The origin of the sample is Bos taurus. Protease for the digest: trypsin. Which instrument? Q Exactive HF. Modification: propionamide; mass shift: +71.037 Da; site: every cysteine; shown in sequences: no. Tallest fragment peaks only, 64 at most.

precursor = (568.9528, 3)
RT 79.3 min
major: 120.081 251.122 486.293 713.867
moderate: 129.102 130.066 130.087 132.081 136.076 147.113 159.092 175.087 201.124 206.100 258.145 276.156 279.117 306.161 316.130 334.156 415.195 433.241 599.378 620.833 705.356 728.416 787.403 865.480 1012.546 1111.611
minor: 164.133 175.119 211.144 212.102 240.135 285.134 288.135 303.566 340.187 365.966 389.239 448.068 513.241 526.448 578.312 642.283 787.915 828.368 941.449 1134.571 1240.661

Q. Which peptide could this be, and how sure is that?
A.
#1 MFWEVFHELPLEK	0.99

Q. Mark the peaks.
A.
- 251.122: a2
- 120.081: imm(F)
- 486.293: y4
- 713.867: y11²⁺
- 159.092: imm(W)
- 865.480: y7
- 316.130: WE internal
- 147.113: y1
- 1012.546: y8
- 129.102: y1-H2O
- 334.156: FW internal
- 130.087: y1-NH3
- 620.833: y10²⁺
- 728.416: y6
- 599.378: y5
- 258.145: y2-H2O
- 433.241: y7²⁺
- 276.156: y2
- 279.117: b2
- 306.161: FW-CO internal
- 1111.611: y9
- 415.195: WEV internal
- 787.403: y12²⁺
- 130.066: y2-NH3²⁺
- 705.356: y11-NH3²⁺
- 288.135: WE-CO internal
- 211.144: LP internal
- 1240.661: y10
- 285.134: FH internal
- 340.187: ELP internal
- 389.239: y3

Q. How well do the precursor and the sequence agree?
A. Calculated m/z 568.9533 implies an error of -0.9 ppm.

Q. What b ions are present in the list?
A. b2.